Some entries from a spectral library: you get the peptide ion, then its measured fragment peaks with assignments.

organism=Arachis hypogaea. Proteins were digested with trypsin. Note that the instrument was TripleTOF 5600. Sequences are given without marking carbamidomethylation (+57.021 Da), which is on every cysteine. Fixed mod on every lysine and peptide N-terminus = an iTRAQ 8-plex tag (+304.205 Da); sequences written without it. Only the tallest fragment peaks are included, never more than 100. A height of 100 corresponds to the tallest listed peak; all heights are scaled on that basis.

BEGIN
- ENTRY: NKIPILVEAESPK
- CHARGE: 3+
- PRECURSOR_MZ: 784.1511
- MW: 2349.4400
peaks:
peak 110.072 / 17, peak 138.055 / 17, peak 141.103 / 23, peak 143.103 / 52, peak 145.099 / 31,
peak 145.111 / 24, peak 147.110 / 21, peak 159.106 / 27, peak 175.124 / 18, peak 201.182 / 79,
peak 203.185 / 39, peak 205.190 / 21, peak 215.124 / 17, peak 219.195 / 71, peak 221.194 / 20,
peak 305.158 / 14, peak 305.211 / 52 = cleaved tag, peak 323.220 / 14, peak 324.226 / 20 = int IPI, peak 333.143 / 44,
peak 333.164 / 14, peak 348.189 / 14, peak 360.206 / 51, peak 376.252 / 21, peak 388.280 / 12,
peak 404.278 / 14, peak 412.285 / 15, peak 419.252 / 50 = b1, peak 436.282 / 14, peak 451.308 / 60,
peak 451.331 / 26, peak 461.208 / 17, peak 482.837 / 30, peak 490.279 / 15, peak 522.347 / 9 = b4-H2O++,
peak 523.259 / 12, peak 528.261 / 10, peak 530.331 / 12, peak 547.335 / 9, peak 548.328 / 15,
peak 548.371 / 100 = y2, peak 550.385 / 9, peak 555.253 / 15, peak 561.256 / 10, peak 561.370 / 12,
peak 572.274 / 17, peak 573.898 / 16, peak 574.388 / 9, peak 587.877 / 21, peak 589.347 / 12,
peak 589.369 / 15, peak 625.321 / 10, peak 631.418 / 10, peak 633.374 / 15, peak 635.405 / 21 = y3,
peak 642.416 / 9, peak 655.367 / 11, peak 660.429 / 21, peak 661.327 / 10, peak 693.966 / 16 = b7++,
peak 735.377 / 11, peak 742.436 / 10, peak 746.342 / 9, peak 746.451 / 29, peak 754.455 / 9,
peak 758.477 / 24 = b8++, peak 764.482 / 9, peak 774.487 / 12, peak 794.522 / 11, peak 835.486 / 19 = y5,
peak 836.409 / 14, peak 837.396 / 16, peak 851.547 / 29, peak 851.554 / 42 = b2, peak 907.419 / 32,
peak 907.455 / 14, peak 921.451 / 12, peak 936.643 / 28 = a3, peak 946.542 / 13, peak 964.507 / 9 = y6,
peak 964.550 / 12, peak 964.624 / 73 = b3, peak 964.658 / 12, peak 1008.455 / 29, peak 1008.521 / 20,
peak 1009.477 / 23, peak 1023.606 / 16, peak 1061.671 / 17, peak 1063.564 / 12, peak 1063.607 / 23 = y7,
peak 1103.595 / 10, peak 1107.531 / 18, peak 1174.783 / 39 = b5, peak 1176.652 / 12, peak 1245.741 / 9,
peak 1287.852 / 47 = b6, peak 1386.807 / 12 = y10, peak 1567.755 / 14, peak 1582.868 / 10, peak 1716.075 / 12 = b10
END
Conf.: 99%